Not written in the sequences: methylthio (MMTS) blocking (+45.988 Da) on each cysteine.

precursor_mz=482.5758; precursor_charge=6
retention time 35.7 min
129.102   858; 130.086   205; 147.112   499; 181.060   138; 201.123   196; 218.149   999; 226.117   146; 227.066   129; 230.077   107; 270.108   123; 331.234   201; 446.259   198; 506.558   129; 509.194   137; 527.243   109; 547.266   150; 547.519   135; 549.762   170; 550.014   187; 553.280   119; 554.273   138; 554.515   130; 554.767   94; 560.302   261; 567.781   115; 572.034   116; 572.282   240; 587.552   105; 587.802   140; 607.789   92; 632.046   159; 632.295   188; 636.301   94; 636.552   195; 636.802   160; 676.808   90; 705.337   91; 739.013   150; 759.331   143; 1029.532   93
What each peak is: y1-H2O at 129.102, y1-NH3 at 130.086, y1 at 147.112, y2-NH3 at 201.123, y2 at 218.149, b2-H2O at 227.066, int GN[Deamidated]G at 230.077, int PGD at 270.108, y3 at 331.234, y4 at 446.259, int PGKED at 527.243, y5 at 560.302, b15-H2O++ at 759.331
Rank 1: EDGNKPGKEDGN[Deamidated]GVHVVKPGDTVNDIAK [low, 45%]; else EDGN[Deamidated]KPGKEDGNGVHVVKPGDTVNDIAK [very low, 10%]
Neutral mass: 2889.411 Da

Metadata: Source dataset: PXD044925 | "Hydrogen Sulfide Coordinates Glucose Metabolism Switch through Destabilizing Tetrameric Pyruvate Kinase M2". This one is from Homo sapiens. Sample details: strain: MDA-MB-231; material: cell lysate; treatment: sodium hydrosulfide (NaHS); dose: 100 nM for 30 min; extract: anti-PKM2 immunoprecipitation. Protein digestion was performed with trypsin. Note that fragmentation was by HCD.